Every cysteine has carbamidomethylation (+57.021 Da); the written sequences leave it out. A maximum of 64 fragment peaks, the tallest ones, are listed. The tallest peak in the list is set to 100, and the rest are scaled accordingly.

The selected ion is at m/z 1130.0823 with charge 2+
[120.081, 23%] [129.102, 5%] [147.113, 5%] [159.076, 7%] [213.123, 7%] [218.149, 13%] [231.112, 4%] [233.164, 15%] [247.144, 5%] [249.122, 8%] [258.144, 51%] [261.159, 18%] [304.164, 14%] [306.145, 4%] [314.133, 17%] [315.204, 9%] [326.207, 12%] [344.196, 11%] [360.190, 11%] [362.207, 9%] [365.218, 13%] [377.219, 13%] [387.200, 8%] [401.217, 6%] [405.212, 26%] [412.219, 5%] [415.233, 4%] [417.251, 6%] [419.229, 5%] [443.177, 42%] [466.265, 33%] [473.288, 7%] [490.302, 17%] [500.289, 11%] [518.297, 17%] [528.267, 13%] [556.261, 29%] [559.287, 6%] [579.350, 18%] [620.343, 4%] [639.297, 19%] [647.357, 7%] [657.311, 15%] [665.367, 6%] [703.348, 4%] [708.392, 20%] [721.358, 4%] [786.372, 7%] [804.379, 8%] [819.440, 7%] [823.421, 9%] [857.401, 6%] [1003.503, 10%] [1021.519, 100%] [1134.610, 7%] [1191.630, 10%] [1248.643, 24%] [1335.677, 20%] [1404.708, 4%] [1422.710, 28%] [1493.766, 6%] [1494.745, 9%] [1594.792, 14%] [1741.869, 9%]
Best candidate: TGVFLFTASSGGLPTDEITFAK
Conf.: near certain, 99%
Could also be: none
Modifications: none
Formula: C104H159N23O33
Monoisotopic mass: 2258.1471 Da
Error: +1.3 ppm
Intensity explained: 83%
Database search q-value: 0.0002
Observed mass: 2258.150 Da
What each peak is:
[120.081, 23%](imm(F)) [129.102, 5%](y1-H2O) [147.113, 5%](y1) [159.076, 7%](b2) [213.123, 7%](?) [218.149, 13%](y2) [231.112, 4%](internal FT-H2O) [233.164, 15%](internal FL-CO) [247.144, 5%](internal VF) [249.122, 8%](internal FT) [258.144, 51%](b3) [261.159, 18%](internal FL) [304.164, 14%](internal GVF) [306.145, 4%](?) [314.133, 17%](internal PTD) [315.204, 9%](?) [326.207, 12%](?) [344.196, 11%](internal LFT-H2O) [360.190, 11%](?) [362.207, 9%](internal LFT) [365.218, 13%](y3) [377.219, 13%](a4) [387.200, 8%](b4-H2O) [401.217, 6%](?) [405.212, 26%](b4) [412.219, 5%](?) [415.233, 4%](?) [417.251, 6%](internal GVFL) [419.229, 5%](?) [443.177, 42%](internal PTDE) [466.265, 33%](y4) [473.288, 7%](?) [490.302, 17%](a5) [500.289, 11%](b5-H2O) [518.297, 17%](b5) [528.267, 13%](?) [556.261, 29%](internal PTDEI) [559.287, 6%](?) [579.350, 18%](y5) [620.343, 4%](?) [639.297, 19%](?) [647.357, 7%](b6-H2O) [657.311, 15%](internal PTDEIT) [665.367, 6%](b6) [703.348, 4%](y14-NH3++) [708.392, 20%](y6) [721.358, 4%](?) [786.372, 7%](?) [804.379, 8%](?) [819.440, 7%](b8-H2O) [823.421, 9%](y7) [857.401, 6%](?) [1003.503, 10%](y9-H2O) [1021.519, 100%](y9) [1134.610, 7%](y10) [1191.630, 10%](y11) [1248.643, 24%](y12) [1335.677, 20%](b14) [1404.708, 4%](y14-H2O) [1422.710, 28%](y14) [1493.766, 6%](?) [1494.745, 9%](?) [1594.792, 14%](y16) [1741.869, 9%](y17)

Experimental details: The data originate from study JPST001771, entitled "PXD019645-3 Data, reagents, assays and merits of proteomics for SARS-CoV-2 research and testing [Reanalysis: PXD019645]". Protease for the digest: trypsin. Recorded on Orbitrap Fusion Lumos.